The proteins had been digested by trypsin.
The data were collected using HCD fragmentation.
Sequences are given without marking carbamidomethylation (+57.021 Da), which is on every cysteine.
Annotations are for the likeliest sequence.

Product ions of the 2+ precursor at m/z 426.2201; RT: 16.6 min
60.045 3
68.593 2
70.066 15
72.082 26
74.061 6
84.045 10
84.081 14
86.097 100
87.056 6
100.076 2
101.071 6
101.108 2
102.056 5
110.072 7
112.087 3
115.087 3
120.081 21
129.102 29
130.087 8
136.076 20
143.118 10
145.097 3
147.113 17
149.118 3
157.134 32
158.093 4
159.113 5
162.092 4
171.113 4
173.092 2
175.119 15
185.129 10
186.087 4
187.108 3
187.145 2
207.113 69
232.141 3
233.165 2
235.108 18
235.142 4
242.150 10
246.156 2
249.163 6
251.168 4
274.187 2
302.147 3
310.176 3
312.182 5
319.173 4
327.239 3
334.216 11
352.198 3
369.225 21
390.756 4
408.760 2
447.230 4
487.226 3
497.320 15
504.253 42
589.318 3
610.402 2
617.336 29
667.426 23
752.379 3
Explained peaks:
- a1, 60.045
- Q-NH3 immonium, 84.045
- L/I immonium, 86.097
- Q immonium, 101.071
- R-NH3 immonium, 112.087
- F immonium, 120.081
- IG-CO internal, 143.118
- y1-NH3, 158.093
- IG internal, 171.113
- y1, 175.119
- GQ internal, 186.087
- a2, 207.113
- y2, 232.141
- b2, 235.108
- y3-NH3, 302.147
- y3, 319.173
- y4, 447.230
- y5-NH3, 487.226
- y5, 504.253
- y6, 617.336
Assignment: SFIGQSGR
Confidence: 0.90
Chemical formula: C36H58N12O12
Precursor mass error: -4.8 ppm
Share of listed intensity explained: 50%
Bond coverage: 6 of 7
Residues whose order the peaks leave open: S1-F2
Probably mixed in: AIGIKPPR (2+), giving b2 185.129, b3 242.150, y3 369.225, y4 497.320, y5 610.402, y6 667.426